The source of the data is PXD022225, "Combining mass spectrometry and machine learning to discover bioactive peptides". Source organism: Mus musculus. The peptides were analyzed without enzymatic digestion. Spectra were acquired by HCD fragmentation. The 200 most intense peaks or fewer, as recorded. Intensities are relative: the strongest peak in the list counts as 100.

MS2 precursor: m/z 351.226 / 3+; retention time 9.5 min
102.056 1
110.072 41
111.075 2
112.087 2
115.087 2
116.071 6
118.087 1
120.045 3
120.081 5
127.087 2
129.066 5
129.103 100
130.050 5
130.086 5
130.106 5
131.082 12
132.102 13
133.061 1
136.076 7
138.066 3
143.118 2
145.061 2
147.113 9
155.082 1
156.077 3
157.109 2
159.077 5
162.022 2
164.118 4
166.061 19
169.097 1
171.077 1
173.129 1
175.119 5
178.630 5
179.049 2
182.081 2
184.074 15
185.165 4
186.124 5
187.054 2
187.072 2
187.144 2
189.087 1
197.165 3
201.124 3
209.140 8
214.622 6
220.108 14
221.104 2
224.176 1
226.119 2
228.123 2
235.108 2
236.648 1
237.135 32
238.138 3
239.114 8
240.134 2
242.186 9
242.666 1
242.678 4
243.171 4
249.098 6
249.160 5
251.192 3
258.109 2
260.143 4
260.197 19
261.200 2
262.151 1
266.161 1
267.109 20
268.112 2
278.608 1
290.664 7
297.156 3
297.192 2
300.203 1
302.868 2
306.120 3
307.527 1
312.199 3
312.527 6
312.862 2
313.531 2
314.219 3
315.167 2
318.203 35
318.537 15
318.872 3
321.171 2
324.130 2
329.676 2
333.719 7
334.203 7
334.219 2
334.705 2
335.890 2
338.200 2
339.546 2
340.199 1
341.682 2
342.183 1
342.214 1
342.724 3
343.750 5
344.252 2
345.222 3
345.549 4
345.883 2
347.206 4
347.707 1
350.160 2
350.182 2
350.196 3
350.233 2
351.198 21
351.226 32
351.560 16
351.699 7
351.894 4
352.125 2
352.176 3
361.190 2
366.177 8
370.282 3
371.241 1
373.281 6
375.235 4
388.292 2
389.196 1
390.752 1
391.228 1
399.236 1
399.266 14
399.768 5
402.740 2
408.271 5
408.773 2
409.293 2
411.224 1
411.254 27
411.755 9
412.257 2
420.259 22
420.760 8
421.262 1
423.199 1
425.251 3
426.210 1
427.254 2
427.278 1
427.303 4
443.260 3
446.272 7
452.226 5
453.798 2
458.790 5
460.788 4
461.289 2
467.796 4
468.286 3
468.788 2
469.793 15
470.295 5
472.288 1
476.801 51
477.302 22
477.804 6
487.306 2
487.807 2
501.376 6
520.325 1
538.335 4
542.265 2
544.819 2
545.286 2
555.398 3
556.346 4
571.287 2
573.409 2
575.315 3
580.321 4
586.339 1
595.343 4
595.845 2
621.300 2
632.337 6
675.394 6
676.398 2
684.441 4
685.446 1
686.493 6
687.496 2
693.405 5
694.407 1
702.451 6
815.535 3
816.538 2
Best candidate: VHEGKKIKL
Confidence: 0.99
Mods: none
Chemical formula: C48H86N14O12
Calculated mass: 1050.6550 Da
Cleavages seen: 8 of 8
Source protein: Fatty acid-binding protein, liver (Fabp1, P12710)
Protein positions: 42-50
Order not shown by the fragments: none
Ions assigned:
102.056	Imm-E
110.072	Imm-H
111.075	Imm-H isotope
132.102	y(1)
178.630	y(3)-NH3++
187.144	y(3)++
209.140	a(2)
237.135	b(2)
238.138	b(2) isotope
242.186	y(2)-H2O
242.678	y(4)-NH3++
243.171	y(2)-NH3
251.192	y(4)++
260.197	y(2)
261.200	y(2) isotope
297.156	EGK-H2O internal
306.120	HEG-H2O internal
314.219	GKK internal
315.167	EGK internal
318.203	y(8)+++
318.537	y(8)+++ isotope
318.872	y(8)+++ 2nd isotope
324.130	HEG internal
340.199	b(6)++
343.750	y(6)++
344.252	y(6)++ isotope
345.222	prec-H2O+++
345.549	prec-NH3+++
345.883	prec-NH3+++ isotope
351.226	prec+++
351.560	prec+++ isotope
351.894	prec+++ 2nd isotope
366.177	b(3)
370.282	KKI internal
373.281	y(3)
399.266	y(7)-H2O++
399.768	y(7)-H2O++ isotope
408.271	y(7)++
408.773	y(7)++ isotope
423.199	b(4)
427.303	GKKI internal
443.260	EGKK internal
452.226	HEGK internal
460.788	b(8)++
461.289	b(8)++ isotope
467.796	y(8)-H2O++
468.286	y(8)-NH3++
468.788	y(8)-NH3++ isotope
476.801	y(8)++
477.302	y(8)++ isotope
477.804	y(8)++ 2nd isotope
501.376	y(4)
686.493	y(6)
687.496	y(6) isotope
815.535	y(7)
816.538	y(7) isotope